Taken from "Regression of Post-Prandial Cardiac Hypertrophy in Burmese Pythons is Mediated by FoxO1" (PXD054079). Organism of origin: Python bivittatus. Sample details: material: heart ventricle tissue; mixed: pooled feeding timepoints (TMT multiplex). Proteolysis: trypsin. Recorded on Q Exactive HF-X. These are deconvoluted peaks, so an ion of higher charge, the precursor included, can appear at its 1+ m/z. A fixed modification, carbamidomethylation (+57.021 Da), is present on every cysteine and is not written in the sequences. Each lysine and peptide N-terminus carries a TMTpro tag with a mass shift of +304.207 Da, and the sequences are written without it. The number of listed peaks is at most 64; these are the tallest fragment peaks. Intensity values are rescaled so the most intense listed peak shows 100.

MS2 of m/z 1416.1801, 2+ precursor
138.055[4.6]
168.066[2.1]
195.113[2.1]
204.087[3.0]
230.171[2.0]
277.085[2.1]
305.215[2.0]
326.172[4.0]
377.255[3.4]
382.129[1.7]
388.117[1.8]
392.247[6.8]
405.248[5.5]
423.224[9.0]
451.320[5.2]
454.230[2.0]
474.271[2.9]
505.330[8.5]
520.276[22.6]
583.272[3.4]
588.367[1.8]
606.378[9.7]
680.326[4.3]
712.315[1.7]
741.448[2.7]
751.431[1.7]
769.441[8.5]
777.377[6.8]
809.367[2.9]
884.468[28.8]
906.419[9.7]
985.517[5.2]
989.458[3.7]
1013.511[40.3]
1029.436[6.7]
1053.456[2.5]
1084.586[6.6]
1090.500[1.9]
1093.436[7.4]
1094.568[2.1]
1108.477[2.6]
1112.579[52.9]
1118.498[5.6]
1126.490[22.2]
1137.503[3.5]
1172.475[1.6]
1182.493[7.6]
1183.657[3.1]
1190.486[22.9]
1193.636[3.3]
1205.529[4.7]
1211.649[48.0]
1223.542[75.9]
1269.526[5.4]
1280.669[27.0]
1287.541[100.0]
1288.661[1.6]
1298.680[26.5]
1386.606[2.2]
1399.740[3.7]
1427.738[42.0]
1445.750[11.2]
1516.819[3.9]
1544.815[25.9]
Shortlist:
1) SLTYDEVVSFVPPPLDQEEM[Oxidation]ES (99%)
Mods: oxidation on M20
Monoisotopic mass: 2830.3431 Da
Error: +0.9 ppm
Intensity explained: 89%
Cleavages seen: 14 of 21
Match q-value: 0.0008
Protein match: mitogen-activated protein kinase (MAPK14, A0A9F2NVZ8)
Protein positions: 339-360
Order taken from the database: P14-E19, M20-S22
Peaks accounted for:
195.113 PP internal
277.085 EM[Oxidation] internal
305.215 whole tag
326.172 PLD internal
382.129 y3
392.247 b1
405.248 PPPL internal
423.224 PPLD internal
454.230 PLDQ internal
505.330 b2
520.276 PPPLD internal
583.272 PLDQE internal
588.367 b3-H2O
606.378 b3
680.326 PPLDQE internal
712.315 PLDQEE internal
741.448 a4
751.431 b4-H2O
769.441 b4
884.468 b5
985.517 a6
1013.511 b6
1029.436 y9-CH4SO
1084.586 a7
1093.436 y9
1094.568 b7-H2O
1112.579 b7
1126.490 y10-CH4SO
1172.475 y10-H2O
1183.657 a8
1190.486 y10
1193.636 b8-H2O
1211.649 b8
1223.542 y11-CH4SO
1269.526 y11-H2O
1280.669 b9-H2O
1287.541 y11
1298.680 b9
1386.606 y12
1427.738 b10-H2O
1445.750 b10
1516.819 a11
1544.815 b11